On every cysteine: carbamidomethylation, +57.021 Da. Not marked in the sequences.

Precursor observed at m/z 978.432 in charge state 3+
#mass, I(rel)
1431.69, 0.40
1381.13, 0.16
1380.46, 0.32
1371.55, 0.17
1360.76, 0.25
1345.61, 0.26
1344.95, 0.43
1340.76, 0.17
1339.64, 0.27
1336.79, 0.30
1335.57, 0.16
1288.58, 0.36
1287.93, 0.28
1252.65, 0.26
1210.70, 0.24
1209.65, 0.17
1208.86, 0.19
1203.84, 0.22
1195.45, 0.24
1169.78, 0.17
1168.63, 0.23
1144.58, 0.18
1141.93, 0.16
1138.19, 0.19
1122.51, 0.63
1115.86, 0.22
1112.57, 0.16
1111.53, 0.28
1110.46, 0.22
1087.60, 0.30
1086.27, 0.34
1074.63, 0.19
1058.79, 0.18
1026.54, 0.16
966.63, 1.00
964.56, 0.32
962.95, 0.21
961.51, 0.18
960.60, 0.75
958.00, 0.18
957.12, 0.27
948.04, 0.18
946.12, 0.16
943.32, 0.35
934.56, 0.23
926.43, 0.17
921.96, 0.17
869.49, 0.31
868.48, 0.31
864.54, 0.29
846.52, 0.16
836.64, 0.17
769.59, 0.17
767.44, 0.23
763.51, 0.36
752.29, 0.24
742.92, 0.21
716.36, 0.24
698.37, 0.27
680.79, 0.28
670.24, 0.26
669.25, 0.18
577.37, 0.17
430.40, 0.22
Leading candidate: IVEADTSDDQTNAAYSGSDETWM[Oxidation]ALAR (near certain, 99%)
Chemical formula: C121H185N33O50S | Matched intensity: 29% | Bond coverage: 12 of 26 | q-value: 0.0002 | Protein match: Sodium/potassium-transporting ATPase subunit alpha (CGI_10005591, K1R0L4) | Protein positions: 441-467 | Species: Magallana gigas
What each peak is:
430.40	y4
577.37	y5
680.79	b13(2+)
698.37	b7-18
716.36	b7 or b14(2+)
763.51	y6
846.52	y7-18
864.54	y7
1026.54	b20-18(2+)
1074.63	b10
1086.27	b21(2+)
1203.84	y22(2+)
1252.65	y11
1339.64	y12
1340.76	y12 M+1
1344.95	b25(2+)
1380.46	b26(2+)
1431.69	b14

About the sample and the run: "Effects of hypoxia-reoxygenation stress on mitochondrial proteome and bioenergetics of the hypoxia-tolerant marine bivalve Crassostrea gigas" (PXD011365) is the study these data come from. Sampled organism(s): Magallana gigas. Sample details: material: gill mitochondria; extract: phosphoprotein-enriched mitochondrial proteins. Proteins were cut into peptides with trypsin. Fragment m/z values are accurate only to about 0.5.